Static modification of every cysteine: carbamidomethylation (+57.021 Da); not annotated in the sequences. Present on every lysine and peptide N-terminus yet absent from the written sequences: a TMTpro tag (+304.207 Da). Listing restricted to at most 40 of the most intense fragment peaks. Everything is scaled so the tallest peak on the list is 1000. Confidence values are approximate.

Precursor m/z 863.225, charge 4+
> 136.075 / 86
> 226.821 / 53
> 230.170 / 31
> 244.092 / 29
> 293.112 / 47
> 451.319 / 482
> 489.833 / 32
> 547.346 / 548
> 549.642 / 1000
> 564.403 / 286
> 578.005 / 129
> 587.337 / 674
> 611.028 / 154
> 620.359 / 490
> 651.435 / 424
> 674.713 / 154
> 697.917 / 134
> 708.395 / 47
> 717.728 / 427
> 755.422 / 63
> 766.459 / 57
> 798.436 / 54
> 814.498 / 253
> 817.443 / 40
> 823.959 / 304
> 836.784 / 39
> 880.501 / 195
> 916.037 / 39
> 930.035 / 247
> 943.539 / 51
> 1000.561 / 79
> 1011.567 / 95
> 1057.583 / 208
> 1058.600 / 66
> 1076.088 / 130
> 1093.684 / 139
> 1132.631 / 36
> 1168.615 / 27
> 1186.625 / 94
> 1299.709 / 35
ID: KLQDPFGHDLVYELEGGEYSLK (almost certain, 99%)
Modifications: only the fixed ones; Formula: C140[13C]21H248N30[15N]6O46; Bonds covered: 16 of 21; Protein: Type II secretion system core protein G (Bd1591, Q6MMN5); Residues: 92-113; Organism: Bdellovibrio bacteriovorus; Neutral mass: 3448.871 Da
Explained peaks: {"b9+++": 549.642, "b10+++": 587.337, "b4++": 547.346, "b11+++": 620.359, "y1": 451.319, "b13+++": 717.728, "y3": 651.435, "b9++": 823.959, "y2": 564.403, "y4": 814.498, "b11++": 930.035, "y7": 1057.583, "b10++": 880.501, "b12+++": 674.713, "b4": 1093.684, "b7++": 697.917, "b13++": 1076.088, "b12++": 1011.567, "y8": 1186.625, "Y immonium": 136.075, "y6": 1000.561, "b14+++": 755.422, "b15+++": 798.436, "y5": 943.539, "int YE": 293.112, "b16+++": 817.443, "b14++": 1132.631, "y9": 1299.709, "b3++": 489.833, "int QD": 244.092, "y8-H2O": 1168.615}

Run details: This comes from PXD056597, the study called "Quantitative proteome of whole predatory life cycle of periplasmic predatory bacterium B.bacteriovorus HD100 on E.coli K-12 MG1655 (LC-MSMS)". The sample material stems from Bdellovibrio bacteriovorus HD100. Enzymatic digestion was performed using trypsin. Instrument: Orbitrap Fusion Lumos.